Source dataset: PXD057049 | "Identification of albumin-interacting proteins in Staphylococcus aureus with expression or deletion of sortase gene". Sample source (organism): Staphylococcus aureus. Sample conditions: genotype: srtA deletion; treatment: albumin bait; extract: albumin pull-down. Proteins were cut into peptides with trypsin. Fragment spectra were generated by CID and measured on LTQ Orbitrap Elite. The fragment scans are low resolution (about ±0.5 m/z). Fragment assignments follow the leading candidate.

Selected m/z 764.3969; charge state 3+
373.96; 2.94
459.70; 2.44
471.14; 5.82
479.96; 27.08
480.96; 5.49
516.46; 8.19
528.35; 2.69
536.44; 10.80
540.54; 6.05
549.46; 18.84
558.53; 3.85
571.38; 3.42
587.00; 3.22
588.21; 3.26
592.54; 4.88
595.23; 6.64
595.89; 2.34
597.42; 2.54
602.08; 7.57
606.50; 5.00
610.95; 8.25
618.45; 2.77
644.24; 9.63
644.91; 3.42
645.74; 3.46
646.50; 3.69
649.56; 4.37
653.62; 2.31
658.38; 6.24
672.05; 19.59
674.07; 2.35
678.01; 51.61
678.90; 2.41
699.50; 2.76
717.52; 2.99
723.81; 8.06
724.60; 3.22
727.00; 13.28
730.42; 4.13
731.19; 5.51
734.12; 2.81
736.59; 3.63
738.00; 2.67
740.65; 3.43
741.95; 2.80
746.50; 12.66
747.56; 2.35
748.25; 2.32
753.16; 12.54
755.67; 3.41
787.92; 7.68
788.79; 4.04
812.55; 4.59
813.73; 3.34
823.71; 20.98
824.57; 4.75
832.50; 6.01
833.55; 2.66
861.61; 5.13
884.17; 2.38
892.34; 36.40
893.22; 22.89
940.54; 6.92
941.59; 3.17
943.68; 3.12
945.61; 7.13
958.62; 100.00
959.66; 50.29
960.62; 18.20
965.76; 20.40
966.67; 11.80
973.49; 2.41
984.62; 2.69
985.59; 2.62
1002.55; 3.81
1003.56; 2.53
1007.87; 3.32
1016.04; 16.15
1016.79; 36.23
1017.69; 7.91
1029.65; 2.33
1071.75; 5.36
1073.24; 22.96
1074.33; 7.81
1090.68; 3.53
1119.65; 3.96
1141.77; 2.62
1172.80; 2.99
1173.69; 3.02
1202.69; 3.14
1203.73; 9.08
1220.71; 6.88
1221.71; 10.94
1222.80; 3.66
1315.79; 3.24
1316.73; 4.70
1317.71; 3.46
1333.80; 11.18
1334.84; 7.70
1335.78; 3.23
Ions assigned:
mz,ion
479.96,y8++
516.46,y4
536.44,y9++
549.46,y14+++
610.95,b10++
644.24,y16+++
646.50,b5
678.01,y17+++
717.52,b6
727.00,y18+++
746.50,y6
747.56,y6 13C
823.71,y14++
832.50,b7
833.55,b7 13C
861.61,y7
892.34,y15++
945.61,b8
958.62,y8
959.66,y8 13C
965.76,y16++
1016.04,y17++
1016.79,b17++
1071.75,y9
1073.24,b18++
1119.65,b9
1172.80,y10
1220.71,b10
1333.80,b11
1334.84,b11 13C
Match: LFTFHADIC(pam)TLPDTEKQIK
Match confidence: high
Not ruled out: none
Mods: propionamide on C9
Elemental formula: C104H163N25O31S
Monoisotopic mass: 2290.1668 Da
Error: +0.9 ppm
Intensity explained: 60%
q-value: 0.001
Observed mass: 2290.169 Da